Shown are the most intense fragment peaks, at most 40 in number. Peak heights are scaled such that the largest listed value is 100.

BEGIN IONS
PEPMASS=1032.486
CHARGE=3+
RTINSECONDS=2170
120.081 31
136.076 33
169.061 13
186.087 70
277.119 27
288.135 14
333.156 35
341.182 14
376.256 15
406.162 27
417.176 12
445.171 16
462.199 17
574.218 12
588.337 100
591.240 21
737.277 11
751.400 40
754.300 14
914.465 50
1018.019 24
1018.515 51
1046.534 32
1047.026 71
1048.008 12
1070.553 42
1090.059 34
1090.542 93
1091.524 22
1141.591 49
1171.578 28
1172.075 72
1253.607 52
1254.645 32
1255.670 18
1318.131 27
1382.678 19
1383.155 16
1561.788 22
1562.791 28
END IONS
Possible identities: {"ANFEEYYSGPTFQGSYIAGVYYPDKTK": "99%"}
Modifications: none | Theoretical neutral mass: 3094.4236 Da | Protein match: Kojibiose phosphorylase (Celly_2425, F0RHH6) | Position in protein: 41-67 | Stretches of unproven order: A1-N2, Y7-S8, P10-Q13, G14-I17, G19-V20, P23-D24, K25-K27
Ion assignments: immonium F at 120.08; immonium Y at 136.08; b2-NH3 at 169.06; b2 at 186.09; internal FE at 277.12; b3 at 333.16; internal PDK at 341.18; y3 at 376.26; internal FEE at 406.16; b4-NH3 at 445.17; b4 at 462.20; b5-NH3 at 574.22; y5 at 588.34; b5 at 591.24; b6-NH3 at 737.28; y6 at 751.40; b6 at 754.30; y7 at 914.47; y18++ at 1018.02; y18++ M+1 at 1018.52; y19++ at 1046.53; y19++ M+1 at 1047.03; y9 at 1070.55; y10 at 1141.59; y21++ at 1171.58; y21++ M+1 at 1172.08; y14 at 1561.79; y14 M+1 at 1562.79

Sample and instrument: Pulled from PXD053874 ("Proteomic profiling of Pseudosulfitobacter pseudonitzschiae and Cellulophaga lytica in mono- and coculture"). Species listed for the study: Cellulophaga lytica and Pseudosulfitobacter pseudonitzschiae. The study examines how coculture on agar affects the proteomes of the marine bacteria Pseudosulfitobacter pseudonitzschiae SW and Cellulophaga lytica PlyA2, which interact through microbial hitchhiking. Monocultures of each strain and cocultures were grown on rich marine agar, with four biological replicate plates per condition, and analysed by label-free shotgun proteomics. The sample: material: cells from agar colonies; medium: RMAR agar (1.2% agar). For digestion, trypsin was used. Mass spectrometer: Orbitrap Exploris 480. Fragmentation method: HCD.